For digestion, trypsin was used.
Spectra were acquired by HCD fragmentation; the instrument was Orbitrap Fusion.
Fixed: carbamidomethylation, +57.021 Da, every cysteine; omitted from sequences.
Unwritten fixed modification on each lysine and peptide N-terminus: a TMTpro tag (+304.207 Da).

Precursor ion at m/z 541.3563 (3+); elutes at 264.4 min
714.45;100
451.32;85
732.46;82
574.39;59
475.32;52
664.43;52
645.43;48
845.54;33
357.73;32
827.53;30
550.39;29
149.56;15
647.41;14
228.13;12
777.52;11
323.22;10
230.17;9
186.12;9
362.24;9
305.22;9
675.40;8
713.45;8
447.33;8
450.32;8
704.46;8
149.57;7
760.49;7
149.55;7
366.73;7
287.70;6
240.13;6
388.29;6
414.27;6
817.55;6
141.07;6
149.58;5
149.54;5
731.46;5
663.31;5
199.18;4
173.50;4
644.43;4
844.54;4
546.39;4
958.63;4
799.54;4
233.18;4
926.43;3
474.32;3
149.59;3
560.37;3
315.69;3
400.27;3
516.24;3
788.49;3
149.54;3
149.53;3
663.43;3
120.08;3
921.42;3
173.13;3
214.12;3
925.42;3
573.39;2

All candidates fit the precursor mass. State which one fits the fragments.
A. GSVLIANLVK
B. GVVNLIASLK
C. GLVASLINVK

Choice C, GLVASLINVK. Matched b and y ions per candidate: 5 for A, 3 for B and 11 for C.

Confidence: secure
Matched peaks: 186.12 is int NV-CO; 214.12 is int NV; 228.13 is int IN; 305.22 is intact tag; 362.24 is b1; 447.33 is a2; 451.32 is y1; 475.32 is b2; 546.39 is a3; 550.39 is y2; 574.39 is b3; 645.43 is b4; 647.41 is y3-NH3; 664.43 is y3; 704.46 is a5; 714.45 is b5-H2O; 732.46 is b5; 760.49 is y4-NH3; 777.52 is y4; 817.55 is a6; 827.53 is b6-H2O; 845.54 is b6; 958.63 is b7